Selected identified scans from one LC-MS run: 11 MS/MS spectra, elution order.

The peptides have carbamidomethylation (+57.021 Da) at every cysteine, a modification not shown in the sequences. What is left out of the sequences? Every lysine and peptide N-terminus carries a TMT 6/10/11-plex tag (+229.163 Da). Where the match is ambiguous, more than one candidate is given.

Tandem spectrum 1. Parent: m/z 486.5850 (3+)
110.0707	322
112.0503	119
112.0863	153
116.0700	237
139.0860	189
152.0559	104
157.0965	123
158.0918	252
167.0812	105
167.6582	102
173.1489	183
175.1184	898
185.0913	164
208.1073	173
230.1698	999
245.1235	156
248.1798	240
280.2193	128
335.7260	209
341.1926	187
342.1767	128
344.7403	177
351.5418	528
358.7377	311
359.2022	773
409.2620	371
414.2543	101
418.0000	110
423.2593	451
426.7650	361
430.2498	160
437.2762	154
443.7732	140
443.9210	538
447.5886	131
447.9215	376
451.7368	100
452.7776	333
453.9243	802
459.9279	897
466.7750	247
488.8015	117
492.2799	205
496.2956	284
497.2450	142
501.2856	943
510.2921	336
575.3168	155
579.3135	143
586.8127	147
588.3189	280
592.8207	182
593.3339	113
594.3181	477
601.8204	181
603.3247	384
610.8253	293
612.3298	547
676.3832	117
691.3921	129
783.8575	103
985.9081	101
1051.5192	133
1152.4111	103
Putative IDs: {"KEESS[Phospho]PSR": "probable"}
Identified fragments: 112.0863 (Imm-R-NH3), 158.0918 (y1-NH3), 175.1184 (y1), 230.1698 (tag ion), 245.1235 (y2-NH3), 341.1926 (y3-H2O), 342.1767 (y3-NH3), 358.7377 (b2^2), 359.2022 (y3), 414.2543 (b3-H2O^2), 423.2593 (b3^2), 453.9243 (precursor-H3PO4^3), 466.7750 (b4^2), 501.2856 (b5-H3PO4^2), 593.3339 (b7-H3PO4^2)

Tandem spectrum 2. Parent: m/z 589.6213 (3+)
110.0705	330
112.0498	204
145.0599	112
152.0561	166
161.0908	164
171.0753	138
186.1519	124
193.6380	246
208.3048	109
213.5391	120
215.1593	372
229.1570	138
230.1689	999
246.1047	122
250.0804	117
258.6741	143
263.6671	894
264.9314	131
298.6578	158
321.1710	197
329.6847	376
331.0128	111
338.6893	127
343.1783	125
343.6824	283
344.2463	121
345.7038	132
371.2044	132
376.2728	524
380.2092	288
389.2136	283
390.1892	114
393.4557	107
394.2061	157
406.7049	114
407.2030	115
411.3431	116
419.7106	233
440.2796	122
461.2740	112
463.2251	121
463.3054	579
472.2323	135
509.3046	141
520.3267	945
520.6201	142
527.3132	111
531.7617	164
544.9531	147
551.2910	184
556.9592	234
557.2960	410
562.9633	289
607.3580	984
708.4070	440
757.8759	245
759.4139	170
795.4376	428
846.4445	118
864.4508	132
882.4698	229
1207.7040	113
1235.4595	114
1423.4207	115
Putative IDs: {"RAS[Phospho]CTSSTSGSK": "confident"}
Identified fragments: 145.0599 (internal SG), 193.6380 (b1^2), 229.1570 (b2^2), 230.1689 (tag ion), 263.6671 (b3-H3PO4^2), 343.6824 (b4-H3PO4^2), 345.7038 (y5-H2O^2), 376.2728 (y1), 389.2136 (y6-H2O^2), 394.2061 (b5-H3PO4^2), 440.2796 (b2-NH3), 463.3054 (y2), 520.3267 (y3), 531.7617 (b8-H3PO4^2), 556.9592 (precursor-H3PO4^3), 557.2960 (precursor-H3PO4^3 M+1), 607.3580 (y4), 708.4070 (y5), 795.4376 (y6), 864.4508 (y7-H2O), 882.4698 (y7)

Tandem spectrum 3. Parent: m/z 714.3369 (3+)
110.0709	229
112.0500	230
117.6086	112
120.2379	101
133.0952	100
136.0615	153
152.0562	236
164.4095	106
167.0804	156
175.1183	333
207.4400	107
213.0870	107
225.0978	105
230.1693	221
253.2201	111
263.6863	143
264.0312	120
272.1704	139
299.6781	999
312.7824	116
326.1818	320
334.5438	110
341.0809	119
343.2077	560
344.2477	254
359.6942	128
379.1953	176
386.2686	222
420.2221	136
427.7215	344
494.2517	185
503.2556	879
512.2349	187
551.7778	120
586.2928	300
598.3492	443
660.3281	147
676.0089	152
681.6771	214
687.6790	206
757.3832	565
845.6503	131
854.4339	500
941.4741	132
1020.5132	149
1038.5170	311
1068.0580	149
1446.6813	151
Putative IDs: {"RPDHSGGS[Phospho]PSPPTSEPAR": "probable"}
Identified fragments: 110.0709 (Imm-H), 175.1183 (y1), 213.0870 (internal PD), 225.0978 (internal HS), 230.1693 (tag ion), 299.6781 (b3^2), 326.1818 (y3-NH3), 343.2077 (y3), 359.6942 (b4-NH3^2), 379.1953 (y7^2), 386.2686 (b1), 427.7215 (y8^2), 503.2556 (b8-H3PO4^2), 512.2349 (internal PPTSE), 551.7778 (b9-H3PO4^2), 598.3492 (b3), 660.3281 (y6), 681.6771 (precursor-H3PO4^3), 757.3832 (y7), 854.4339 (y8), 941.4741 (y9), 1020.5132 (y10-H2O), 1038.5170 (y10)

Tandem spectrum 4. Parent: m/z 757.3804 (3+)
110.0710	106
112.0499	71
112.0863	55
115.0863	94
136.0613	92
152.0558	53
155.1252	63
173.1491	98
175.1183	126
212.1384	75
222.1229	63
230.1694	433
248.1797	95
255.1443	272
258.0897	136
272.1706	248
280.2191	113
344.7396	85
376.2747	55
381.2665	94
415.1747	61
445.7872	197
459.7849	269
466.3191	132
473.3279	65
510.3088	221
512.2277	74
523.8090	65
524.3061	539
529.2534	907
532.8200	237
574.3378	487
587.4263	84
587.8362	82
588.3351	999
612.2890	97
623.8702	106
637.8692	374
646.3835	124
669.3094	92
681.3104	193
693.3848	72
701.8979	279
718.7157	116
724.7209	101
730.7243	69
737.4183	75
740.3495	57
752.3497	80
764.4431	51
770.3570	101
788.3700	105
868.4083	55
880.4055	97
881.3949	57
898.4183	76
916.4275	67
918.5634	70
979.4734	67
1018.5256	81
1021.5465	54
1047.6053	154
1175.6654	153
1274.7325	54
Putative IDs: {"KTTEEQVQAST[Phospho]PCPR": "probable"}
Identified fragments: 112.0863 (Imm-R-NH3), 175.1183 (y1), 230.1694 (tag ion), 255.1443 (y2-NH3), 258.0897 (internal PC), 272.1706 (y2), 344.7396 (b2^2), 415.1747 (y3-NH3), 459.7849 (b4^2), 512.2277 (y4-NH3), 524.3061 (b5^2), 529.2534 (y4), 587.4263 (b1), 588.3351 (b6^2), 612.2890 (y5-H3PO4), 637.8692 (b7^2), 693.3848 (b8-NH3^2), 701.8979 (b8^2), 724.7209 (precursor-H3PO4^3), 737.4183 (b9^2), 770.3570 (y7-H3PO4), 898.4183 (y8-H3PO4), 918.5634 (b4), 1047.6053 (b5), 1175.6654 (b6), 1274.7325 (b7)

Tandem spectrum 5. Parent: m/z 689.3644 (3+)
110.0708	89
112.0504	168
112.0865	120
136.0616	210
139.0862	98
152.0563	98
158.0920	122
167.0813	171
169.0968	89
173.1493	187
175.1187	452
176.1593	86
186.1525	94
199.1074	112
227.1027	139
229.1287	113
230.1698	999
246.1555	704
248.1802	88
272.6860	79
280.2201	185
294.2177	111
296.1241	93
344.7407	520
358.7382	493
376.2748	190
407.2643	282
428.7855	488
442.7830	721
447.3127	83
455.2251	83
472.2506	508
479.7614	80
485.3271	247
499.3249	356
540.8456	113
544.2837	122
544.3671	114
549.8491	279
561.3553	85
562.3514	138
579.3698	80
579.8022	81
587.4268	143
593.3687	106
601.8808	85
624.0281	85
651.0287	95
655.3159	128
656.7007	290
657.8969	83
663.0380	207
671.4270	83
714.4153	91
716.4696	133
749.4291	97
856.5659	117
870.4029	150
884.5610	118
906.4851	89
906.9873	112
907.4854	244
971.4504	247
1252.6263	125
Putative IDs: {"KEPAITSQNS[Phospho]PEAR": "confident"}
Identified fragments: 112.0865 (Imm-R-NH3), 158.0920 (y1-NH3), 169.0968 (internal PA), 175.1187 (y1), 199.1074 (internal EP-CO), 227.1027 (internal EP), 229.1287 (y2-NH3), 230.1698 (tag ion), 246.1555 (y2), 294.2177 (b1^2), 358.7382 (b2^2), 407.2643 (b3^2), 442.7830 (b4^2), 455.2251 (y4-NH3), 472.2506 (y4), 499.3249 (b5^2), 540.8456 (b6-H2O^2), 549.8491 (b6^2), 587.4268 (b1), 593.3687 (b7^2), 655.3159 (y6-H3PO4), 656.7007 (precursor-H3PO4^3), 714.4153 (b9^2), 716.4696 (b2), 856.5659 (a4), 870.4029 (y8-H3PO4), 884.5610 (b4), 971.4504 (y9-H3PO4), 1252.6263 (y12-H3PO4)

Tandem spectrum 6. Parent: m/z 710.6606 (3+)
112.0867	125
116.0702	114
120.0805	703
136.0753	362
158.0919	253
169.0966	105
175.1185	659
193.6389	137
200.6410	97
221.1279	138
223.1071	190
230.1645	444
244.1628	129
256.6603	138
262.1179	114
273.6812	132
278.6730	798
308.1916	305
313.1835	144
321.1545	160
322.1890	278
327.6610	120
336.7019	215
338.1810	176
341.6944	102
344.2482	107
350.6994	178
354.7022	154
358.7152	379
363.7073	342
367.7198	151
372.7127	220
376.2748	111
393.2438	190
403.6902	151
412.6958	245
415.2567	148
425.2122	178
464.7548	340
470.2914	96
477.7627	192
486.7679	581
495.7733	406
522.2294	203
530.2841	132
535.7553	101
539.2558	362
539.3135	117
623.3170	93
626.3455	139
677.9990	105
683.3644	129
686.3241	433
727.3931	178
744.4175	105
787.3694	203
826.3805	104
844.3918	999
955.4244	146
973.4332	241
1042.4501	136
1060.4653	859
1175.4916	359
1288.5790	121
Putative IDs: {"RTS[Phospho]STLDSEGTFNSYR": "probable"}
Identified fragments: 112.0867 (Imm-R-NH3), 120.0805 (Imm-F), 136.0753 (Imm-Y), 158.0919 (y1-NH3), 175.1185 (y1), 193.6389 (b1^2), 244.1628 (b2^2), 262.1179 (internal FN), 278.6730 (b3-H3PO4^2), 321.1545 (y2-NH3), 322.1890 (b4-H3PO4^2), 327.6610 (b3^2), 338.1810 (y2), 372.7127 (b5-H3PO4^2), 412.6958 (b5-H2O^2), 425.2122 (y3), 470.2914 (b2-NH3), 486.7679 (b7-H3PO4^2), 522.2294 (y4-NH3), 530.2841 (b8-H3PO4^2), 535.7553 (b7^2), 539.2558 (y4), 623.3170 (b10-H3PO4^2), 677.9990 (precursor-H3PO4^3), 686.3241 (y5), 744.4175 (b5-H3PO4), 787.3694 (y6), 826.3805 (y7-H2O), 844.3918 (y7), 955.4244 (y8-H2O), 973.4332 (y8), 1042.4501 (y9-H2O), 1060.4653 (y9), 1175.4916 (y10), 1288.5790 (y11)

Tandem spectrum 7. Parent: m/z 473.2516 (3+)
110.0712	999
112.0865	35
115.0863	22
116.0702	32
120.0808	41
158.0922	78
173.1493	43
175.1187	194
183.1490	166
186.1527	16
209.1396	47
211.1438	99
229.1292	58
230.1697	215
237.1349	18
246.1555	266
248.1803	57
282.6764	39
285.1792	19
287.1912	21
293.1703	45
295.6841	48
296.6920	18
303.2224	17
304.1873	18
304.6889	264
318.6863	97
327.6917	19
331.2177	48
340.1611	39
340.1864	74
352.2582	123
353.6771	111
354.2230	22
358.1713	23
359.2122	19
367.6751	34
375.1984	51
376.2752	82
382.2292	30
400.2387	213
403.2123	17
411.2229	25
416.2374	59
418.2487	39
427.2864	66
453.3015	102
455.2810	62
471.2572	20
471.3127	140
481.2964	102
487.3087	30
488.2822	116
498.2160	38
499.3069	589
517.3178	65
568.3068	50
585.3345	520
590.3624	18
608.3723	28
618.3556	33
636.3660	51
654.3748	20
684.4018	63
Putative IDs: {"TS[Phospho]VHVPLEAR": "probable"}
Identified fragments: 110.0712 (Imm-H), 112.0865 (Imm-R-NH3), 158.0922 (y1-NH3), 175.1187 (y1), 183.1490 (internal PL-CO), 209.1396 (internal VH-CO), 211.1438 (internal PL), 229.1292 (y2-NH3), 230.1697 (tag ion), 237.1349 (internal VH), 246.1555 (y2), 293.1703 (y5^2), 303.2224 (a1), 318.6863 (b4-H3PO4^2), 331.2177 (b1), 340.1864 (internal PLE), 358.1713 (y3-NH3), 367.6751 (b4^2), 375.1984 (y3), 400.2387 (b2-H3PO4), 411.2229 (internal PLEA), 471.2572 (y4-NH3), 488.2822 (y4), 498.2160 (b2), 499.3069 (b3-H3PO4), 568.3068 (y5-NH3), 585.3345 (y5), 636.3660 (b4-H3PO4), 684.4018 (y6)

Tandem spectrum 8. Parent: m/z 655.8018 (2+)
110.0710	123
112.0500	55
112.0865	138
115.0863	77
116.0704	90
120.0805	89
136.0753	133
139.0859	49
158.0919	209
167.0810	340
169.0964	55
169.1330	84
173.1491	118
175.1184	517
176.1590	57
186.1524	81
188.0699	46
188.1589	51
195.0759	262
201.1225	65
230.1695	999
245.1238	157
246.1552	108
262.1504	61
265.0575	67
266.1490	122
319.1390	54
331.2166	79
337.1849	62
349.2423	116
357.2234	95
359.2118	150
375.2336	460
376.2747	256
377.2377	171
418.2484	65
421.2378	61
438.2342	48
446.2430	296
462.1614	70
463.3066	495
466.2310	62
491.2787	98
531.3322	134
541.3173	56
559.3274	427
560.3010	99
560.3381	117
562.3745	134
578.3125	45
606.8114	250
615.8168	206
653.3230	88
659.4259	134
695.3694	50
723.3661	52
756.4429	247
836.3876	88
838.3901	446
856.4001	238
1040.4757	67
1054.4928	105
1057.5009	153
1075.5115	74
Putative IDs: {"FNS[Phospho]YDISR": "confident"}
Identified fragments: 112.0865 (Imm-R-NH3), 120.0805 (Imm-F), 136.0753 (Imm-Y), 158.0919 (y1-NH3), 175.1184 (y1), 230.1695 (tag ion), 245.1238 (y2-NH3), 262.1504 (y2), 349.2423 (a1), 357.2234 (y3-H2O), 375.2336 (y3), 377.2377 (b1), 491.2787 (b2), 560.3010 (b3-H3PO4), 606.8114 (precursor-H3PO4^2), 653.3230 (y5), 723.3661 (b4-H3PO4), 836.3876 (y7-H3PO4), 838.3901 (b5-H3PO4)

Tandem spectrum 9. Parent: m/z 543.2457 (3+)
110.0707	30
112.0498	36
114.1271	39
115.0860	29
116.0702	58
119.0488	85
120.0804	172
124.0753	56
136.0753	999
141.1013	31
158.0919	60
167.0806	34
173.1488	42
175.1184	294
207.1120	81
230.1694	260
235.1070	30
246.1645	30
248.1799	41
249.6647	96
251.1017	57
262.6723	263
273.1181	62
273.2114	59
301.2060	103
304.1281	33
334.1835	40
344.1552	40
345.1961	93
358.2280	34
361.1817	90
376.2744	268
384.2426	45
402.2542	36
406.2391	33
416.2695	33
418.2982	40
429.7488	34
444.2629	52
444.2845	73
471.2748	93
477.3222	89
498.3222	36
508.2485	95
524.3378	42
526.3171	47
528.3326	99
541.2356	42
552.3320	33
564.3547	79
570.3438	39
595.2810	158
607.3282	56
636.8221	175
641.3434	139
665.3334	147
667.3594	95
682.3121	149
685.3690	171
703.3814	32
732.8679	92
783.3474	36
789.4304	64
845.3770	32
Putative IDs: {"ATS[Phospho]VDYSSFADR": "probable", "AT[Phospho]SVDYSSFADR": "unlikely"}
Identified fragments, taking the likeliest candidate: 120.0804 (Imm-F), 136.0753 (Imm-Y), 158.0919 (y1-NH3), 175.1184 (y1), 207.1120 (internal SF-CO), 230.1694 (tag ion), 235.1070 (internal SF), 251.1017 (internal YS), 273.1181 (y2-NH3), 273.2114 (a1), 301.2060 (b1), 344.1552 (y3-NH3), 361.1817 (y3), 384.2426 (b2-H2O), 402.2542 (b2), 471.2748 (b3-H3PO4), 508.2485 (y4), 570.3438 (b4-H3PO4), 595.2810 (y5), 682.3121 (y6), 685.3690 (b5-H3PO4), 783.3474 (b5), 845.3770 (y7)

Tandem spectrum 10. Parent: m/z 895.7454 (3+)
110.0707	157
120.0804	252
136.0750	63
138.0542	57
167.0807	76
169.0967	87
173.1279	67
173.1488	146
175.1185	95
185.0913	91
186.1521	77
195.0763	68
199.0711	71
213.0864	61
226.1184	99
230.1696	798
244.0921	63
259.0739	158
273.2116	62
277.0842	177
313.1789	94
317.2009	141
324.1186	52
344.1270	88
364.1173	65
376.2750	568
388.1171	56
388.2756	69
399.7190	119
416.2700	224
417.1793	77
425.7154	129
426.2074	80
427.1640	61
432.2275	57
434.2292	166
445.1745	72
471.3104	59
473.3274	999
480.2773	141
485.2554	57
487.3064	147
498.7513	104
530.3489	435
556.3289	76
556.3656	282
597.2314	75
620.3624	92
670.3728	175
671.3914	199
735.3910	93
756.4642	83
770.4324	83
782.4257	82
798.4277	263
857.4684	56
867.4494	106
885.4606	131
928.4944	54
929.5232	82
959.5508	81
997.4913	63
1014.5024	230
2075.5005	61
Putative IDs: {"SVAS[Phospho]NQSEM[Oxidation]EFSSLQDM[Oxidation]PK": "confident"}
Identified fragments: 120.0804 (Imm-F), 230.1696 (tag ion), 317.2009 (b1), 364.1173 (internal SEM[Oxidation]), 376.2750 (y1), 388.2756 (a2), 416.2700 (b2), 432.2275 (y5^2), 473.3274 (y2), 487.3064 (b3), 556.3289 (b4-H3PO4), 556.3656 (y3-CH4SO), 620.3624 (y3), 670.3728 (b5-H3PO4), 671.3914 (y4-CH4SO), 735.3910 (y4), 798.4277 (b6-H3PO4), 885.4606 (b7-H3PO4), 1014.5024 (b8-H3PO4)

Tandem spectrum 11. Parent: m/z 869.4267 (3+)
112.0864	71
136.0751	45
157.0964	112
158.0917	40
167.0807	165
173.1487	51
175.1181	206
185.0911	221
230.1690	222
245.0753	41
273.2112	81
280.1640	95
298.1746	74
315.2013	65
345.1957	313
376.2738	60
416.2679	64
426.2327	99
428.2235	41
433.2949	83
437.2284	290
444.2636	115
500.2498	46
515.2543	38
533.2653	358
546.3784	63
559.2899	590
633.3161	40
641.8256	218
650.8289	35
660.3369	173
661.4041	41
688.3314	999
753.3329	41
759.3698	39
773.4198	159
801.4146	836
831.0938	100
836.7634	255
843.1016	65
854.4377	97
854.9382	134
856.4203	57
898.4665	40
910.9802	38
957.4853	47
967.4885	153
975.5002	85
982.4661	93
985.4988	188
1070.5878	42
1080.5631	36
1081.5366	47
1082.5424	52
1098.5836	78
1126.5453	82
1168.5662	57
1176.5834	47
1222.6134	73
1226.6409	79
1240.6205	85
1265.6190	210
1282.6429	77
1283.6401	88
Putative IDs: {"DVDELPSLQPSVGS[Phospho]PSRPSSSR": "probable"}
Identified fragments: 112.0864 (Imm-R-NH3), 157.0964 (internal VG), 158.0917 (y1-NH3), 167.0807 (internal PS-H2O), 175.1181 (y1), 185.0911 (internal PS), 230.1690 (tag ion), 245.0753 (internal DE), 280.1640 (internal LPS-H2O), 298.1746 (internal LPS), 345.1957 (b1), 416.2679 (a2), 426.2327 (internal PSLQ), 428.2235 (y8-H2O^2), 437.2284 (y8^2), 444.2636 (b2), 500.2498 (y10-H3PO4^2), 515.2543 (y5-H2O), 533.2653 (y5), 559.2899 (b3), 641.8256 (y13-H3PO4^2), 660.3369 (a4), 688.3314 (b4), 759.3698 (y7-NH3), 773.4198 (a5), 801.4146 (b5), 836.7634 (precursor-H3PO4^3), 854.4377 (y17-H3PO4^2), 854.9382 (y17-H3PO4^2 M+1), 856.4203 (y8-NH3), 898.4665 (b6), 910.9802 (y18-H3PO4^2), 967.4885 (b7-H2O), 975.5002 (y19-H3PO4^2), 985.4988 (b7), 1070.5878 (a8), 1080.5631 (b8-H2O), 1082.5424 (y21-H3PO4^2), 1098.5836 (b8), 1226.6409 (b9), 1282.6429 (y13-H3PO4), 1283.6401 (y13-H3PO4 M+1)

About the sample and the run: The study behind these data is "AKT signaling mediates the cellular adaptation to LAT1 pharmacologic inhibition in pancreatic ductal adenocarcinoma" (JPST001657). The sample under study is from Homo sapiens. The protein sample was treated with trypsin for digestion. These spectra were measured on Q Exactive.